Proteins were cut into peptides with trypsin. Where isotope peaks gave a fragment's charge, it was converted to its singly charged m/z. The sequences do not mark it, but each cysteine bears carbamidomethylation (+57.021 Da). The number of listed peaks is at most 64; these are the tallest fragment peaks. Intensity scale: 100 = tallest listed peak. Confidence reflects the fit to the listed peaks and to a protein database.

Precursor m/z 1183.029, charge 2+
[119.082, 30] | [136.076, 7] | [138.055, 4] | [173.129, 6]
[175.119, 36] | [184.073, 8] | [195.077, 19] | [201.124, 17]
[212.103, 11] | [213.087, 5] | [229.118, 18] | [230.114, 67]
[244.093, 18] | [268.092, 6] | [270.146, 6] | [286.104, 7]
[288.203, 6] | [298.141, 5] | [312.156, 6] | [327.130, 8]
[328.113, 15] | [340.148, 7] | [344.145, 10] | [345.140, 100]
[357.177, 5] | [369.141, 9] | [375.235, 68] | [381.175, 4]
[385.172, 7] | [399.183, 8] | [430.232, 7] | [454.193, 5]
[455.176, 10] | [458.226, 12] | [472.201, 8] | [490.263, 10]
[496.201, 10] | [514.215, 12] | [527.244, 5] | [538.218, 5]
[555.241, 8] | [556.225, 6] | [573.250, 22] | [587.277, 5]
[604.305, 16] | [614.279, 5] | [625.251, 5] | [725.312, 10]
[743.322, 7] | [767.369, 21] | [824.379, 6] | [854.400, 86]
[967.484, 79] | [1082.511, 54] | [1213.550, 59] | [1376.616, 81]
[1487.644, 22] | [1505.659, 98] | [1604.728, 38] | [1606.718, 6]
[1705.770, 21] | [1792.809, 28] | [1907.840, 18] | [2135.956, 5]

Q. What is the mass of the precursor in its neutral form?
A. Evaluating 2 × (m/z − 1.00728) gives 2364.043 Da.

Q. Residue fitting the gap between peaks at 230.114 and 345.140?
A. The gap equals 115.026 and corresponds to aspartate (D), which has a residue mass of 115.027.

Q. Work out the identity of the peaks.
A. Imm-Y 136.08, internal TV-CO 173.13, y1 175.12, internal TV 201.12, b2-H2O 212.10, b2-NH3 213.09, internal DL 229.12, b2 230.11, internal QD 244.09, y2 288.20, b3-H2O 327.13, b3-NH3 328.11, internal DLD 344.15, b3 345.14, internal QDL 357.18, y3 375.24, a4 430.23, b4 458.23, internal QDLD 472.20, y4 490.26, b5-H2O 555.24, b5-NH3 556.23, b5 573.25, y5-NH3 587.28, y5 604.31, b7-H2O 743.32, y6 767.37, y7 854.40, y8 967.48, y9 1082.51, y10 1213.55, y11 1376.62, y12-H2O 1487.64, y12 1505.66, y13 1604.73, y14 1705.77, y15 1792.81, y16 1907.84, y18 2135.96

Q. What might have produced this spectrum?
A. TQDLDSTVEYMDISYNDSIR
Est. probability: 0.99

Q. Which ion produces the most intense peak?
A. Ion b3 is the peak at m/z 345.140: the first 3 residues (TQD), charge 1+.

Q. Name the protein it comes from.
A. Uncharacterized protein LOC118275337 (LOC118275337, A0A9R0DDE1, Spodoptera frugiperda), residues 315 to 334 (shared; other genes: 1).

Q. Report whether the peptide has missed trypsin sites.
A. No site was missed.